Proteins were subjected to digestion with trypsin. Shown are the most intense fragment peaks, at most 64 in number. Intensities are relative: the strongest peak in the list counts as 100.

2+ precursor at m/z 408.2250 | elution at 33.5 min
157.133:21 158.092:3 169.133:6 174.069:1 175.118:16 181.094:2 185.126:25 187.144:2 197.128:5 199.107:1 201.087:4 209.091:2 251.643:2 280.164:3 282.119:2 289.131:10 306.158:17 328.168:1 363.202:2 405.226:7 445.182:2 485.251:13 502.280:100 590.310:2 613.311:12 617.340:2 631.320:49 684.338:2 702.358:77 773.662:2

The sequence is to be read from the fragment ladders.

The 2+ precursor ion, m/z 408.2250, has neutral mass 814.435 Da.

With water plus a proton (19.018) as the starting point, the y ladder from the C-terminus reads:
y1 175.118: +156.100 = R
y2 306.158: +131.040 = M
y3 405.226: +99.068 = V
y4 502.280: +97.054 = P
y5 631.320: +129.040 = E
y6 702.358: +71.038 = A
The gap from the last y ion to the whole peptide (MH+) is 113.08, which corresponds to L/I

Peptide matched to the spectrum: IAEPVMR, computed mass 814.437 Da. Caveat: nothing in these steps tells L from I.

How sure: 0.99
Interpreted peaks:
m/z 175.118: y1
m/z 306.158: y2
m/z 405.226: y3
m/z 502.280: y4
m/z 251.643: y4++
m/z 631.320: y5
m/z 702.358: y6
m/z 185.126: b2
m/z 158.092: y1-NH3
m/z 289.131: y2-NH3
m/z 485.251: y4-NH3
m/z 613.311: y5-H2O
m/z 157.133: a2
m/z 169.133: internal PV-CO
m/z 197.128: internal PV
m/z 201.087: internal AE
m/z 328.168: internal PVM